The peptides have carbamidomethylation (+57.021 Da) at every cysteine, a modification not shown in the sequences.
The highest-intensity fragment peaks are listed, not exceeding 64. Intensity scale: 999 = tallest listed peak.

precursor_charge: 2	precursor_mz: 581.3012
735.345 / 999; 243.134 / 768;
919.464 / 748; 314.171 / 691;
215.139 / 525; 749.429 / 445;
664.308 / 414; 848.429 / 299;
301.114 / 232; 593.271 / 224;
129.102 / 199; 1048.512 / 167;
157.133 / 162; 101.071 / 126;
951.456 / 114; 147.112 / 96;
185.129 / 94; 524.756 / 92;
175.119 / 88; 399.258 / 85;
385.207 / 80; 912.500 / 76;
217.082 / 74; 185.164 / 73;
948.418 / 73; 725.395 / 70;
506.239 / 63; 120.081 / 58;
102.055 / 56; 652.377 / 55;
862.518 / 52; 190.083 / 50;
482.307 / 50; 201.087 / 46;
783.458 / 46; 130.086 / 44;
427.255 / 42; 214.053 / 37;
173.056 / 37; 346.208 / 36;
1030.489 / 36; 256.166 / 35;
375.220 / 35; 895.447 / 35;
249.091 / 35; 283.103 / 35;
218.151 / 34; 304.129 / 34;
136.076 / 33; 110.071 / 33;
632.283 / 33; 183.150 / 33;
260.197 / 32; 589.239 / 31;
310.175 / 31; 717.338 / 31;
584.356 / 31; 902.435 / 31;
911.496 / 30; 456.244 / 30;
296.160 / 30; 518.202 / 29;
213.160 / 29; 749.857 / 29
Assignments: 147.112 y1, 218.151 y2, 346.208 y3, 506.239 y4, 593.271 y5, 664.308 y6, 735.345 y7, 848.429 y8, 919.464 y9, 1048.512 y10, 524.756 y10 2+, 243.134 b2, 314.171 b3, 427.255 b4, 129.102 y1-H2O, 130.086 y1-NH3, 717.338 y7-H2O, 902.435 y9-NH3, 1030.489 y10-H2O, 296.160 b3-H2O, 215.139 a2, 399.258 a4, 157.133 internal-AI-CO, 185.129 internal-AI, 201.087 internal-EA, 256.166 internal-AIA, 385.207 internal-EAIA, 101.071 imm(Q), 102.055 imm(E)
Match: IEAIAASCQAK
Confidence in the match: 0.99
Modifications: only the fixed ones; Residues whose order the peaks leave open: none

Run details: Protease used: trypsin. Mass spectrometer Orbitrap Exploris 480, fragmentation HCD.